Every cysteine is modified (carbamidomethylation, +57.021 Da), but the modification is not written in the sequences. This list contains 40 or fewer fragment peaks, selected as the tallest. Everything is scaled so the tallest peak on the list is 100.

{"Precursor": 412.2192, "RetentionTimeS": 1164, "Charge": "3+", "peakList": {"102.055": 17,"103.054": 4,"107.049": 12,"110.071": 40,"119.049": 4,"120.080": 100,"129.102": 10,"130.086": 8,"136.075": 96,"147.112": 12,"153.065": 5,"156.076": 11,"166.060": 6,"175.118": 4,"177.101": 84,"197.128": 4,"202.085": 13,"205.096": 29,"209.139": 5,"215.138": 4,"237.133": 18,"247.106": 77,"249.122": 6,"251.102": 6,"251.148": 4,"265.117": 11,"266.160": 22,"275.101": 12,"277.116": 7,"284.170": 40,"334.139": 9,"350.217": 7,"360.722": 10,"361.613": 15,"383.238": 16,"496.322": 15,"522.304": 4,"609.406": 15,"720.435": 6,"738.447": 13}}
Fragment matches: 147.112 [y1], 284.170 [y2], 383.238 [y3], 496.322 [y4], 609.406 [y5], 738.447 [y6], 129.102 [y1-H2O], 130.086 [y1-NH3], 266.160 [y2-H2O], 720.435 [y6-H2O], 360.722 [y6-H2O++], 275.101 [b2-H2O], 102.055 [a1], 265.117 [a2], 177.101 [GF-CO internal], 205.096 [GF internal], 209.139 [VH-CO internal], 237.133 [VH internal], 249.122 [FE-CO internal], 277.116 [FE internal], 334.139 [GFE internal], 350.217 [LVH internal], 110.071 [imm. H], 120.080 [imm. F], 136.075 [imm. Y]
Match: EYGFELLVHK (near certain)
Mods: none; Error: -2.9 ppm; Cleavages seen: 6 of 9; Precursor neutral mass: 1233.636 Da

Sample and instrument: Enzyme used for proteolysis: trypsin. MS instrument: Q Exactive HF | fragmentation: HCD.